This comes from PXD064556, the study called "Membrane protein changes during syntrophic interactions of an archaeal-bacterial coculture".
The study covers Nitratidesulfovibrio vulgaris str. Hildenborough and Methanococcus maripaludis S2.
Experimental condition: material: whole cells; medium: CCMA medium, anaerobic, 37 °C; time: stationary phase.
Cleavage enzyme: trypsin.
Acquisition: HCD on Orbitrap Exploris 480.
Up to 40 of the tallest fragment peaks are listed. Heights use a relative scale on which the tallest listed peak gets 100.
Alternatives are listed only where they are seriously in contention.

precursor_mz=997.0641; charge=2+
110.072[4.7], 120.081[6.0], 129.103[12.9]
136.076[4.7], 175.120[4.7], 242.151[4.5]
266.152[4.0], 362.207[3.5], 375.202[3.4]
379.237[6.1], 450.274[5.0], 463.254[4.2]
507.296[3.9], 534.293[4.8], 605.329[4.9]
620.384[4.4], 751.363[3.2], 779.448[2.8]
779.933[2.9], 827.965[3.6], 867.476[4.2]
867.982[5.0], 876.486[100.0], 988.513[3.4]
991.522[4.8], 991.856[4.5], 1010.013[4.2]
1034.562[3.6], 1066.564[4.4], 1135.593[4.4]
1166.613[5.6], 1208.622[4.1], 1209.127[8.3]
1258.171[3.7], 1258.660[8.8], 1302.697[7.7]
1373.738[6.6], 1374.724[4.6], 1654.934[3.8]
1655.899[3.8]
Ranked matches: {"GAIPPALAGEDVLALAATGTGK": "probable"}
Precursor mass error: +12.3 ppm
Marked peaks: 129.103 = y1-H2O | 242.151 = b3 | 266.152 = int. PPA | 362.207 = y4 | 379.237 = int. AIPP | 450.274 = int. PPALA | 463.254 = y5 | 507.296 = b6 | 534.293 = y6 | 605.329 = y7 | 620.384 = b7 | 827.965 = y18²⁺ | 867.476 = y19-H2O²⁺ | 867.982 = y19-NH3²⁺ | 876.486 = y19²⁺ | 1302.697 = y14 | 1373.738 = y15